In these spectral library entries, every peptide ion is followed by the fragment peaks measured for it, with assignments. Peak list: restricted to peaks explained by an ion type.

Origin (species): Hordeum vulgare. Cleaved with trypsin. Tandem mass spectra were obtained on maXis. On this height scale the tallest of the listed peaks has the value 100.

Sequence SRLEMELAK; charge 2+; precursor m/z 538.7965
331.237(17) <y3>
340.202(11) <b3-NH3>
458.272(12) <a4>
486.272(37) <b4>
617.312(23) <b5>
718.358(27) <a6>
746.355(100) <b6>
833.448(6) <y7>
859.440(32) <b7>
902.483(18) <a8>
930.473(25) <b8>
Estimated confidence: 0.99

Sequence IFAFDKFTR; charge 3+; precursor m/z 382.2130
258.156(7) <y2-H2O>
276.170(33) <y2>
334.140(13) <internal AFD>
423.238(78) <y3>
534.304(16) <y4-NH3>
551.335(95) <y4>
666.360(100) <y5>
813.435(47) <y6>
Estimated confidence: 0.99